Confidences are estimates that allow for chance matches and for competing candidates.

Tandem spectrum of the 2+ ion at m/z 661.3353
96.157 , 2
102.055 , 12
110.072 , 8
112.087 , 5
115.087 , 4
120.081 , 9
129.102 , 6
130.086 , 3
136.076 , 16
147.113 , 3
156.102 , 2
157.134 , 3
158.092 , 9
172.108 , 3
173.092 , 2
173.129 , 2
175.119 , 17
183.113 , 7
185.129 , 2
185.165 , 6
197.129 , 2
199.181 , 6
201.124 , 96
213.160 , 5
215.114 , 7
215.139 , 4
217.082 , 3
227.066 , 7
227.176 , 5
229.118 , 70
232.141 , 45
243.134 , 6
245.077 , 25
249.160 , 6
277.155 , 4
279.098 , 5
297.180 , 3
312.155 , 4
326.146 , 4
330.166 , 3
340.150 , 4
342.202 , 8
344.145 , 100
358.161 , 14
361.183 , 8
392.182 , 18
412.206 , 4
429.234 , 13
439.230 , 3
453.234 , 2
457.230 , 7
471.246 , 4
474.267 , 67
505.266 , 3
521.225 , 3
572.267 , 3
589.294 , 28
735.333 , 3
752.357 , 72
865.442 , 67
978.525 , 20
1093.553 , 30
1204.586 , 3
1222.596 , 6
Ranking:
1) VEDILYDLEGR [high]
PTMs: none | Theoretical neutral mass: 1320.6561 Da | Error: -0.1 ppm | Precursor neutral mass: 1320.656 Da | Stretches of unproven order: none
Matched peaks:
96.157 , 2 ?
102.055 , 12 imm. E
110.072 , 8 ?
112.087 , 5 imm. R-NH3
115.087 , 4 ?
120.081 , 9 ?
129.102 , 6 ?
130.086 , 3 ?
136.076 , 16 imm. Y
147.113 , 3 ?
156.102 , 2 ?
157.134 , 3 ?
158.092 , 9 y1-NH3
172.108 , 3 ?
173.092 , 2 ?
173.129 , 2 ?
175.119 , 17 y1
183.113 , 7 ?
185.129 , 2 ?
185.165 , 6 ?
197.129 , 2 ?
199.181 , 6 int. IL-CO
201.124 , 96 a2
213.160 , 5 ?
215.114 , 7 y2-NH3
215.139 , 4 int. LE-CO
217.082 , 3 int. ED-CO
227.066 , 7 int. ED-H2O
227.176 , 5 int. IL
229.118 , 70 b2
232.141 , 45 y2
243.134 , 6 int. LE
245.077 , 25 int. ED
249.160 , 6 int. LY-CO
277.155 , 4 int. LY
279.098 , 5 int. YD
297.180 , 3 ?
312.155 , 4 ?
326.146 , 4 ?
330.166 , 3 ?
340.150 , 4 int. EDI-H2O
342.202 , 8 int. DIL
344.145 , 100 b3
358.161 , 14 int. EDI
361.183 , 8 y3
392.182 , 18 int. LYD
412.206 , 4 ?
429.234 , 13 a4
439.230 , 3 ?
453.234 , 2 ?
457.230 , 7 b4
471.246 , 4 int. EDIL
474.267 , 67 y4
505.266 , 3 int. DILY
521.225 , 3 int. YDLE
572.267 , 3 y5-NH3
589.294 , 28 y5
735.333 , 3 y6-NH3
752.357 , 72 y6
865.442 , 67 y7
978.525 , 20 y8
1093.553 , 30 y9
1204.586 , 3 y10-H2O
1222.596 , 6 y10

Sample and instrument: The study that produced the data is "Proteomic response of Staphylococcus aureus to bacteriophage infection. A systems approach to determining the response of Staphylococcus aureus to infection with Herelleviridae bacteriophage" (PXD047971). The sample originates from Staphylococcus aureus. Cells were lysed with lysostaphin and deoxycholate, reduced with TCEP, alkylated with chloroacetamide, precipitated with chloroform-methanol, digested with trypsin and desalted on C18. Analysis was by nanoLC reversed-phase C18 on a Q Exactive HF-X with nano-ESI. Conditions of this sample: strain: SA191REV (sequence type 239); material: cells; medium: LB. Proteins were proteolysed with trypsin.